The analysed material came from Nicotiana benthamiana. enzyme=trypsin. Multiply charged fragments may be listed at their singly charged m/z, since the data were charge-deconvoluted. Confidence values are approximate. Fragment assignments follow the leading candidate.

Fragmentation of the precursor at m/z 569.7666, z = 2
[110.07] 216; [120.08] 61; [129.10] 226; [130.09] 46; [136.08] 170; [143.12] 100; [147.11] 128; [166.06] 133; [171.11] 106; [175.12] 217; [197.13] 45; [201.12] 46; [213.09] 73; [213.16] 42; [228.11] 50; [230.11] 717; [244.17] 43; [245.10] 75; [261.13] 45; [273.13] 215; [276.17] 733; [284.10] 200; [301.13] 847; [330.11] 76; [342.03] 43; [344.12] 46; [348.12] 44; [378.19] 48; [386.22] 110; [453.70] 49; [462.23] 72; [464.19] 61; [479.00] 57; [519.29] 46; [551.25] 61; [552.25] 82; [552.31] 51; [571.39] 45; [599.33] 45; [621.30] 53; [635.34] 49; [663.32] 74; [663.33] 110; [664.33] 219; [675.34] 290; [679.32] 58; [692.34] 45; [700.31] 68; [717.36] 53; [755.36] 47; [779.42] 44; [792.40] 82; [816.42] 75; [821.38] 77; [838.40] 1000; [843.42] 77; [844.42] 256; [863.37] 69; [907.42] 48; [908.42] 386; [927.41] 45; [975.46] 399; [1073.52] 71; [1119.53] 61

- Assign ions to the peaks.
  imm H: 110.07
imm Y: 136.08
int(VA-CO): 143.12
int(VA): 171.11
y1: 175.12
a2: 273.13
y2: 276.17
b2: 301.13
y4: 462.23
b3: 464.19
y6: 675.34
y7-NH3: 821.38
y7: 838.40
b7: 863.37
y8: 975.46

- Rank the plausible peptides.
  YHYNVADTR
How sure: near certain, 99%
Other possibilities: none

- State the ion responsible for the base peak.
  m/z 838.40 is labelled y7, which refers to the last 7 residues (YNVADTR), charge 1+.

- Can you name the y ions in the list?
  y1, y2, y4, y6, y7 and y8.

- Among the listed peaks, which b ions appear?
  b2, b3 and b7.